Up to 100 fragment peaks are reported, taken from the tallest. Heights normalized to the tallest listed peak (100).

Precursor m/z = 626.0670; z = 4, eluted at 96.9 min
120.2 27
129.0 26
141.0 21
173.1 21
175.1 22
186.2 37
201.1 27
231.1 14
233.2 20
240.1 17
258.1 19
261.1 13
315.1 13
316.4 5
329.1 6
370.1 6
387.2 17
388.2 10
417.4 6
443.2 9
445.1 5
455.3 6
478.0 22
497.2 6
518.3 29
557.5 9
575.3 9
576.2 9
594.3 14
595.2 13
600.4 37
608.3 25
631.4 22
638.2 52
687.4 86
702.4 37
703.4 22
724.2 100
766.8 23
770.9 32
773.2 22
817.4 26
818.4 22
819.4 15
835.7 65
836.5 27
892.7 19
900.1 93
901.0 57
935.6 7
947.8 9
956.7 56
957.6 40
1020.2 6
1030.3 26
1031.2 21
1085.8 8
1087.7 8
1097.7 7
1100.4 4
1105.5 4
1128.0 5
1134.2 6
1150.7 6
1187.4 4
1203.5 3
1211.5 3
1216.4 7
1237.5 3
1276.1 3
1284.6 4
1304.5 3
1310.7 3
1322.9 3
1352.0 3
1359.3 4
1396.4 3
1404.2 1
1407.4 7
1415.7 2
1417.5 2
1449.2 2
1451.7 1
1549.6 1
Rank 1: GGAEQFLEETERSLHDAIMIVR [secure]
Formula: C107H173N31O36S; Theoretical neutral mass: 2500.2380 Da; Mass error: +0.3 ppm; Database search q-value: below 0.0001; Order taken from the database: G1-A3, T10-E11, R12-L14, I20-V21
Marked peaks: 120.2 = immonium F, 175.1 = y1, 186.2 = b3, 315.1 = b4, 316.4 = y5^2, 370.1 = y3-NH3, 387.2 = y3, 443.2 = b5, 478.0 = y8^2, 518.3 = y4, 557.5 = y14^3, 600.4 = y15^3, 631.4 = y5, 638.2 = y16^3, 687.4 = y17^3, 702.4 = y6, 770.9 = y13^2, 817.4 = y7, 835.7 = y14^2, 900.1 = y15^2, 956.7 = y16^2, 1030.3 = y17^2, 1105.5 = b20-H2O^2, 1310.7 = y11, 1417.5 = b13-NH3

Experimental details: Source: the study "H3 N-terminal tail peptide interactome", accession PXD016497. The biological source of the sample is Xenopus laevis. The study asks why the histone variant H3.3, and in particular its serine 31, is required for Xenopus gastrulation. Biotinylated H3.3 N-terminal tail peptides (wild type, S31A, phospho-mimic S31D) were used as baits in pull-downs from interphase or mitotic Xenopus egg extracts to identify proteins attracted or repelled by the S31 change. Conditions of this sample: material: egg extract; extract: biotinylated H3.3 N-terminal tail peptide pull-down, streptavidin beads. The peptides come from proteins digested with trypsin. MS/MS on Orbitrap Fusion, fragmentation by HCD. Fragments were measured at unit resolution, so match them within 0.5 m/z.